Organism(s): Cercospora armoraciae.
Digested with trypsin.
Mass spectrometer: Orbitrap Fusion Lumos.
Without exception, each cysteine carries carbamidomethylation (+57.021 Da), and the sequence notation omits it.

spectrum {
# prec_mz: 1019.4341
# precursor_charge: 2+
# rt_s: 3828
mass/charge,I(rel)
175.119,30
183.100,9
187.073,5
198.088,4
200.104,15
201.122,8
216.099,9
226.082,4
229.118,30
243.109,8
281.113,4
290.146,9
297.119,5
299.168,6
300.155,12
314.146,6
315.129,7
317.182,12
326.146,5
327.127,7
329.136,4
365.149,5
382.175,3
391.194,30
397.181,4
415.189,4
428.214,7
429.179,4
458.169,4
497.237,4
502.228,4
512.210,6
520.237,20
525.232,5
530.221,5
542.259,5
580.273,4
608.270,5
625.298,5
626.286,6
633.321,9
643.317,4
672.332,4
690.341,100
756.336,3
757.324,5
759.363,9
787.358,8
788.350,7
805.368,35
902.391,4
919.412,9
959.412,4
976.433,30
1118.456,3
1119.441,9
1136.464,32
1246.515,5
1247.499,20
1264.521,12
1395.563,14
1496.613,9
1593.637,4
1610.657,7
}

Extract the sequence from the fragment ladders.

A neutral mass of 2036.854 Da follows from the precursor at m/z 1019.4341 with charge 2+.

y series (read from the C-terminus; start 19.018, water plus a proton):
y1 175.119: +156.101 = R
y2 290.146: +115.027 = D
y3 391.194: +101.048 = T
y4 520.237: +129.043 = E
y5 633.321: +113.084 = L/I
y6 690.341: +57.020 = G
y7 805.368: +115.027 = possibly D
y8 919.412: +114.044 = N
y9 976.433: +57.021 = G
y10 1136.464: +160.031 = C(+57.02)
y11 1264.521: +128.057 = Q
y12 1395.563: +131.042 = M
y13 1496.613: +101.050 = T
y14 1610.657: +114.044 = N
From the end of the y ladder to the whole peptide (MH+): 427.20 = unidentified residues

b series, N-terminal residue first, counted from a proton (1.007):
b2 229.118: +228.111 = possibly D + L/I, or E + V, or M + P (order not shown)
b3 300.155: +71.037 = A
b4 428.214: +128.059 = Q
b5 542.259: +114.045 = N

Result: <gap 228.111>AQNTMQCGN<gap 115.027>GLETDR, incomplete where a mass is shown. L is written for L/I.

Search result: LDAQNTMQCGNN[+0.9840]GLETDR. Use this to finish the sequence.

- LD: calculated 228.111, observed 228.111
- N[+0.9840]: calculated 115.027, observed 115.027
Its calculated mass is 2036.853 Da, and the precursor gives 2036.854.

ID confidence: confident
Fragment ions:
- 690.341: y6
- 805.368: y7
- 1136.464: y10
- 229.118: b2
- 976.433: y9
- 391.194: y3
- 175.119: y1
- 1247.499: y11-NH3
- 520.237: y4
- 200.104: int. AQ
- 1395.563: y12
- 1264.521: y11
- 300.155: b3
- 290.146: y2
- 633.321: y5
- 919.412: y8
- 1496.613: y13
- 216.099: int. NT
- 201.122: a2
- 243.109: int. QN
- 787.358: y7-H2O
- 428.214: b4
- 788.350: y7-NH3
- 315.129: int. DAQ
- 1610.657: y14
- 314.146: int. AQN
- 187.073: int. DA
- 1246.515: y11-H2O
- 525.232: b5-NH3
- 542.259: b5
- 625.298: b6-H2O
- 757.324: b7-NH3
- 959.412: y9-NH3
- 1593.637: y14-NH3
- 502.228: y4-H2O
- 198.088: int. NT-H2O
- 672.332: y6-H2O
- 1118.456: y10-H2O
- 756.336: b7-H2O